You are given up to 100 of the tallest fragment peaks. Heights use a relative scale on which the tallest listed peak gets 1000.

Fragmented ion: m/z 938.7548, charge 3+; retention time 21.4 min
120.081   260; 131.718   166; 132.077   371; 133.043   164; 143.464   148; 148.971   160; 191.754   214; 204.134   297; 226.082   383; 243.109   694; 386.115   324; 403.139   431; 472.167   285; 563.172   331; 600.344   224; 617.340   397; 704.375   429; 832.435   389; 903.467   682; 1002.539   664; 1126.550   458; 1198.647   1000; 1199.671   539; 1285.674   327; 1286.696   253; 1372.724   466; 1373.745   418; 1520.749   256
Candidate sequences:
1. NQC[Carbamidomethyl]C[Carbamidomethyl]PIC[Carbamidomethyl]NM[Oxidation]TFSSPVVAQSHYLGK - 99%
Formula: C118H184N34O38S4
Mass error: +1.1 ppm
Explained intensity: 72%
Protein match: Zinc finger protein 346 (ZNF346, Q9UL40)
Location: 133-156
Organism: Homo sapiens
Neutral mass: 2813.243 Da
Residues whose order the peaks leave open: N1-Q2, P5-F11, P14-V15, H20-L22, G23-K24
Annotated peaks: 1198.647 -> y11, 243.109 -> b2, 903.467 -> y8, 1002.539 -> y9, 1372.724 -> y13, 1126.550 -> y20(2+), 403.139 -> b3, 704.375 -> y6, 617.340 -> y5, 832.435 -> y7, 226.082 -> b2-NH3, 563.172 -> b4, 1285.674 -> y12, 386.115 -> b3-NH3, 204.134 -> y2, 120.081 -> imm(F), 133.043 -> imm(C(cam))

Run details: The sample was obtained from Homo sapiens. Sample details: strain: HepG2; material: cell lysate; extract: biotinylated RNA probe streptavidin pull-down; fraction: gel band 06. Digestion: trypsin. The instrument in this experiment was Orbitrap Fusion Lumos.